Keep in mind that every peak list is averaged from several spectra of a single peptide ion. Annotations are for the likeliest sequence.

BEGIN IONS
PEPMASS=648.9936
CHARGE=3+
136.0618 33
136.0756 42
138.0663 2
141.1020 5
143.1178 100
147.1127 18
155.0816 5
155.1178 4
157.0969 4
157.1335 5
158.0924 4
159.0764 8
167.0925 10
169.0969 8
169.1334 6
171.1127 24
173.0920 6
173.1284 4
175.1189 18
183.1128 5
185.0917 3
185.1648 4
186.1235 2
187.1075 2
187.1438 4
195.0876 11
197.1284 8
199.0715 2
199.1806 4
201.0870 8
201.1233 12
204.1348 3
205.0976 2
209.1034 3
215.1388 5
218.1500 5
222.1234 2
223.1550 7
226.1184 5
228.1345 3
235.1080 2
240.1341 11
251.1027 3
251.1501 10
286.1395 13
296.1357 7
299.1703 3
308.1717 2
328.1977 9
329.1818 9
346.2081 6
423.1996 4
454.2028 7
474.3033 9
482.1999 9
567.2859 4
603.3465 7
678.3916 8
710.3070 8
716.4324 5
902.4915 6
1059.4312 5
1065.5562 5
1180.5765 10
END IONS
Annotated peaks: 147.1127 [y1 +K], 218.1500 [y2 +A], 346.2081 [y3 +Q], 474.3033 [y4 +K], 603.3465 [y5 +E], 716.4324 [y6 +L], 902.4915 [y8 +AD], 1065.5562 [y9 +Y], 1180.5765 [y10 +D], 171.1127 [b2 +GI], 286.1395 [b3 +D], 201.1233 [y2-NH3], 328.1977 [y3-H2O], 329.1818 [y3-NH3], 143.1178 [a2], 155.0816 [internal-AT-H2O], 159.0764 [internal-TG], 167.0925 [internal-GH-CO], 173.0920 [internal-AT], 195.0876 [internal-GH], 223.1550 [internal-HI-CO], 235.1080 [internal-YA], 251.1501 [internal-HI], 296.1357 [internal-TGH], 308.1717 [internal-GHI], 423.1996 [internal-GHID], 136.0756 [Imm-Y]
Likeliest peptide: GIDATGHIDYADLEKQAK
Confidence in the match: secure, 99%
Other candidates: nothing close
Mods: none; Chemical formula: C84H133N23O30; Matched intensity: 62%; Organism: Escherichia coli

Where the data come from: Organism of origin: Escherichia coli. Fragmentation | HCD.